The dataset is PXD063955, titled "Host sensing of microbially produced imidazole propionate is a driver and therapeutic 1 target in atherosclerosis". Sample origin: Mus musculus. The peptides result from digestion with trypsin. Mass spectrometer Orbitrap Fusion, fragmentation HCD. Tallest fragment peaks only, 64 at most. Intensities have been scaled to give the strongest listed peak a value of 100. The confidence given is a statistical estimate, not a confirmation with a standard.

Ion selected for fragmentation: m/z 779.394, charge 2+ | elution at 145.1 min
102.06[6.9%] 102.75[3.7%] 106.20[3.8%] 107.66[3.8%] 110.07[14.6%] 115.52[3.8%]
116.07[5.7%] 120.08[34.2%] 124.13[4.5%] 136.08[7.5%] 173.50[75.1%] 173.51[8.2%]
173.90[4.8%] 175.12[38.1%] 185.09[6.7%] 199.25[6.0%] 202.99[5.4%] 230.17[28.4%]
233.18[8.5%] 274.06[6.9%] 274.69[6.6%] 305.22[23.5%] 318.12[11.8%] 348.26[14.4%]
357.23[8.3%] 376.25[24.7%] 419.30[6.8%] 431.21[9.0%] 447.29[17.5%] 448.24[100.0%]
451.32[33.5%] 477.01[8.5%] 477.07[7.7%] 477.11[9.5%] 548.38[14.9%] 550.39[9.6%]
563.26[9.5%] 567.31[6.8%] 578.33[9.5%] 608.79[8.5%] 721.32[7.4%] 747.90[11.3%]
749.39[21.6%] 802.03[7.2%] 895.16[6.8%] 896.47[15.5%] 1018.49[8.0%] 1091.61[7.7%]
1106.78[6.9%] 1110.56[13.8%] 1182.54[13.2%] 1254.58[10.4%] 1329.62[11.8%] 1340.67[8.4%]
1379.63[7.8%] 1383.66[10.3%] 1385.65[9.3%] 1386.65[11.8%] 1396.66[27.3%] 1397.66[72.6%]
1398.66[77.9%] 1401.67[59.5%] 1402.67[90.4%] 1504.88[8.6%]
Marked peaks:
y1: 175.12
y3: 448.24
y4: 563.26
y10: 1182.54
b1: 376.25
b2: 447.29
b3: 578.33
b5: 749.39
b6: 896.47
b8: 1110.56
y2-NH3: 318.12
y3-NH3: 431.21
a1: 348.26
a2: 419.30
imm F: 120.08
whole tag: 305.22
Ranked matches:
- [TMTpro]-AAMGNFVDLC[Carbamidomethyl]R	0.99
Modifications: a TMTpro tag on the N-terminus and carbamidomethylation on C10
Elemental formula: C60[13C]7H109N17[15N]2O19S2
Calculated mass: 1556.7764 Da
Bond coverage: 8 of 10
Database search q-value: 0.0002
Protein match: tRNA (uracil-5-)-methyltransferase homolog A (Trmt2a, Q8BNV1)
Observed mass: 1556.773 Da
Residues whose order the peaks leave open: G4-N5, L9-C10